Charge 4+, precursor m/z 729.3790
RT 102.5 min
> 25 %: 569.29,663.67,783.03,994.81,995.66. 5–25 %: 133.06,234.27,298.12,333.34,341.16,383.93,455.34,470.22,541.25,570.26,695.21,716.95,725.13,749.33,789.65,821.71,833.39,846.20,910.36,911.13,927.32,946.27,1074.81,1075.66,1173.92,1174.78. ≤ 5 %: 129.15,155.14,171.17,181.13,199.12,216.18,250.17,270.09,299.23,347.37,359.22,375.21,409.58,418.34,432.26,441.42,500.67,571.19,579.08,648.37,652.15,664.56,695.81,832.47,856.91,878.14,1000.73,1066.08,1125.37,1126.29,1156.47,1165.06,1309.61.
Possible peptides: {"HC[Carbamidomethyl]TAVPTC[Carbamidomethyl]PAELLRPIHEIATEAISK": "99%"}
Modifications: carbamidomethylation on C2 and carbamidomethylation on C8
Chemical formula: C126H208N36O39S2
Intensity explained: 68%
Backbone bonds with an ion: 12 of 25
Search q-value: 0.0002
From protein: Vitellogenin 5 precursor (vtg5, A0A8M1N6R0)
Position in protein: 446-471
Organism: Danio rerio
Residues whose order the peaks leave open: H1-C2, T3-A4, P6-T7, A10-E11, L13-E18, I19-E22, S25-K26
Assigned peaks: 129.15 -> y1-H2O; 216.18 -> y2-H2O; 234.27 -> y2; 270.09 -> a2; 298.12 -> b2; 347.37 -> y3; 418.34 -> y4; 470.22 -> b4; 541.25 -> a5; 569.29 -> b5; 570.26 -> b5 iso1; 663.67 -> y18 3+; 695.21 -> b18 3+; 716.95 -> b13-H2O 2+ or y19 3+; 725.13 -> precursor-H2O 4+; 749.33 -> b7-H2O; 783.03 -> y21 3+; 789.65 -> y14 2+; 832.47 -> y8; 846.20 -> y15 2+; 910.36 -> y16 2+ or b8-NH3; 927.32 -> b8; 946.27 -> y17 2+; 994.81 -> y18 2+; 1074.81 -> y19 2+; 1173.92 -> y21 2+

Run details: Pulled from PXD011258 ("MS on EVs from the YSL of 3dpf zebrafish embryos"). organism=Danio rerio. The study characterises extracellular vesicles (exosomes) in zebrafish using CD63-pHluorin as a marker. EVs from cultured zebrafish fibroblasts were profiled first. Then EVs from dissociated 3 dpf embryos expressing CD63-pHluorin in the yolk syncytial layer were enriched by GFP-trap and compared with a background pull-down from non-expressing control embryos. Experimental condition: material: extracellular vesicles. enzyme=trypsin. Fragmentation by HCD; spectra measured on LTQ Orbitrap. Fragments were measured at unit resolution, so match them within 0.5 m/z.